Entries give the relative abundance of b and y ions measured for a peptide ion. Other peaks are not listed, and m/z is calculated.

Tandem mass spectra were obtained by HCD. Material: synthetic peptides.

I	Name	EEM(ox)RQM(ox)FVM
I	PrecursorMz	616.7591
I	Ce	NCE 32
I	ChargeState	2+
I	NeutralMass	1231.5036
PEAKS
1083.4598: 18 "b8"
984.3914: 100 "b7"
974.4257: 12 "y7"
837.3229: 100 "b6"
827.3903: 15 "y6"
690.2875: 35 "b5"
562.2290: 20 "b4"
492.6993: 30 "b7++"
419.1651: 83 "b6++"
345.6474: 30 "b5++"
259.0925: 18 "b2"
249.1267: 58 "y2"
150.0583: 88 "y1"
END

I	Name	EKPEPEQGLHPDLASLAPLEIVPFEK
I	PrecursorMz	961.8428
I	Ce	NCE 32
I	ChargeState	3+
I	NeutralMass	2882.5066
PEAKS
1812.9126: 2 "b17"
1738.9625: 4 "y16"
1526.8828: 1 "y14"
1413.7988: 2 "y13"
1342.7617: 5 "y12"
1313.6918: 9 "y24++"
1255.7296: 3 "y11"
1200.6442: 10 "y22++"
1145.5586: 7 "b10"
1142.6456: 10 "y10"
1076.5497: 4 "b20++"
1071.6085: 29 "y9"
1012.0284: 1 "b19++"
1008.4996: 2 "b9"
974.5557: 3 "y8"
938.5144: 2 "y17++"
906.9600: 9 "b17++"
871.4414: 3 "b16++"
861.4716: 6 "y7"
814.8994: 3 "b15++"
771.3834: 4 "b14++"
735.8648: 2 "b13++"
732.4291: 6 "y6"
679.3228: 2 "b12++"
619.3450: 13 "y5"
573.2829: 4 "b10++"
571.8264: 2 "y10++"
536.3079: 10 "y9++"
520.2766: 100 "y4"
484.2402: 9 "b4"
448.2114: 1 "b8++"
423.2238: 5 "y3"
276.1554: 9 "y2"
258.1448: 10 "b2"
147.1128: 3 "y1"
END

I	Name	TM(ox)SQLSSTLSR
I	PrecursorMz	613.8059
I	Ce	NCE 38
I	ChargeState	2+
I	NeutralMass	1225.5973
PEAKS
978.5214: 100 "y9"
891.4894: 24 "y8"
763.4308: 63 "y7"
650.3468: 91 "y6"
577.2650: 1 "b5"
563.3148: 25 "y5"
476.2827: 10 "y4"
464.1810: 3 "b4"
375.2350: 8 "y3"
336.1224: 9 "b3"
262.1510: 11 "y2"
249.0903: 44 "b2"
175.1190: 22 "y1"
END

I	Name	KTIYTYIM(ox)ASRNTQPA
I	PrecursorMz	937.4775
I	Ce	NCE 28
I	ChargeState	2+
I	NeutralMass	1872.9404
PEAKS
1687.8472: 7 "b14"
1644.8051: 3 "y14"
1559.7887: 5 "b13"
1531.7209: 11 "y13"
1458.7410: 3 "b12"
1368.6576: 14 "y12"
1344.6980: 2 "b11"
1267.6100: 13 "y11"
1104.5466: 14 "y10"
1101.5649: 3 "b9"
1030.5278: 3 "b8"
991.4626: 14 "y9"
892.9536: 5 "b15++"
883.4924: 8 "b7"
844.4272: 100 "y8"
822.9061: 3 "y14++"
780.3979: 7 "b13++"
773.3900: 7 "y7"
770.4083: 9 "b6"
729.8741: 2 "b12++"
686.3580: 3 "y6"
607.3450: 11 "b5"
506.2973: 7 "b4"
343.2340: 7 "b3"
315.1663: 3 "y3"
230.1499: 5 "b2"
187.1077: 33 "y2"
END

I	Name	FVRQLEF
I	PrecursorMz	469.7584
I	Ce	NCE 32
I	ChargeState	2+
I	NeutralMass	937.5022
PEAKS
791.4410: 14 "y6"
773.4304: 79 "b6"
692.3726: 35 "y5"
644.3879: 59 "b5"
531.3038: 45 "b4"
403.2452: 21 "b3"
322.6976: 3 "b5++"
266.1555: 10 "b4++"
247.1441: 6 "b2"
166.0863: 100 "y1"
END

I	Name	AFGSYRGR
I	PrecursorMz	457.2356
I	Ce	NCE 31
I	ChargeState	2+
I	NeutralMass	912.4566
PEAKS
842.4268: 8 "y7"
739.3522: 8 "b7"
695.3583: 62 "y6"
682.3307: 10 "b6"
638.3369: 10 "y5"
551.3049: 8 "y4"
421.7170: 100 "y7++"
348.1828: 33 "y6++"
319.6721: 10 "y5++"
276.1561: 5 "y4++"
276.1343: 13 "b3"
232.1404: 18 "y2"
219.1128: 54 "b2"
175.1190: 26 "y1"
END

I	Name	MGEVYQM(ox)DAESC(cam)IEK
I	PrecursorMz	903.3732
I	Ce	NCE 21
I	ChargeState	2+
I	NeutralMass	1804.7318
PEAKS
1389.5660: 100 "y11"
1226.5028: 100 "y10"
1098.4442: 67 "y9"
951.4088: 67 "y8"
744.8209: 67 "y12++"
708.3021: 33 "b6"
695.2867: 33 "y11++"
636.3021: 67 "y5"
580.2435: 33 "b5"
417.1802: 67 "b4"
318.1118: 67 "b3"
END

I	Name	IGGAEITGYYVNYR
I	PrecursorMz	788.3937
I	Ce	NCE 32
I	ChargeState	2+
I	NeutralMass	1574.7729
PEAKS
1462.6962: 8 "y13"
1405.6747: 3 "y12"
1348.6532: 2 "y11"
1277.6161: 19 "y10"
1148.5735: 36 "y9"
1035.4894: 100 "y8"
934.4418: 60 "y7"
877.4203: 13 "y6"
714.3569: 19 "y5"
551.2936: 10 "y4"
541.2980: 3 "b6"
452.2252: 11 "y3"
428.2140: 26 "b5"
338.1823: 7 "y2"
299.1714: 11 "b4"
228.1343: 21 "b3"
175.1190: 7 "y1"
171.1128: 6 "b2"
END

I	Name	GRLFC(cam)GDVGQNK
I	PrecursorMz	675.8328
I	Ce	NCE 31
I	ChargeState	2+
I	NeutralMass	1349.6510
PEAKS
1204.5527: 15 "b11"
1137.5358: 4 "y10"
1090.5099: 41 "b10"
1024.4517: 3 "y9"
962.4512: 26 "b9"
905.4298: 29 "b8"
877.3832: 8 "y8"
806.3614: 100 "b7"
717.3526: 6 "y7"
691.3344: 4 "b6"
660.3311: 1 "y6"
647.3221: 3 "y11++"
634.3130: 9 "b5"
602.7800: 2 "b11++"
545.7585: 3 "b10++"
545.3042: 38 "y5"
481.7293: 3 "b9++"
474.2823: 10 "b4"
453.2185: 4 "b8++"
446.2358: 19 "y4"
403.6843: 5 "b7++"
389.2143: 3 "y3"
327.2139: 3 "b3"
261.1557: 41 "y2"
214.1299: 6 "b2"
147.1128: 17 "y1"
END

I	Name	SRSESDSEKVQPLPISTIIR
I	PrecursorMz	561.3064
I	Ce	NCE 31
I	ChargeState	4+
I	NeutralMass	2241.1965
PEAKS
1006.4436: 3 "b9"
878.3486: 12 "b8"
799.5036: 100 "y7"
749.3060: 3 "b7"
722.3574: 19 "b13++"
702.4509: 10 "y6"
665.8153: 5 "b12++"
662.2740: 10 "b6"
617.2889: 88 "b11++"
589.3668: 36 "y5"
553.2596: 21 "b10++"
547.2471: 2 "b5"
503.7254: 3 "b9++"
502.3347: 6 "y4"
460.2150: 3 "b4"
444.2126: 2 "b12+++"
411.8617: 6 "b11+++"
401.2871: 2 "y3"
400.2554: 18 "y7++"
331.6407: 2 "b6++"
288.2030: 3 "y2"
274.1272: 1 "b5++"
244.1404: 2 "b2"
175.1190: 7 "y1"
END

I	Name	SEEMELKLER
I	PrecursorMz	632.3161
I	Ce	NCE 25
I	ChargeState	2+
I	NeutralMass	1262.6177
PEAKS
1089.5133: 11 "b9"
1047.5503: 40 "y8"
960.4706: 7 "b8"
918.5077: 40 "y7"
847.3866: 2 "b7"
787.4672: 47 "y6"
719.2916: 11 "b6"
658.4246: 52 "y5"
606.2076: 20 "b5"
588.8001: 20 "y9++"
545.3406: 39 "y4"
524.2788: 100 "y8++"
477.1650: 11 "b4"
459.7575: 34 "y7++"
417.2456: 33 "y3"
394.2372: 2 "y6++"
346.1245: 49 "b3"
304.1616: 14 "y2"
217.0819: 56 "b2"
175.1190: 26 "y1"
END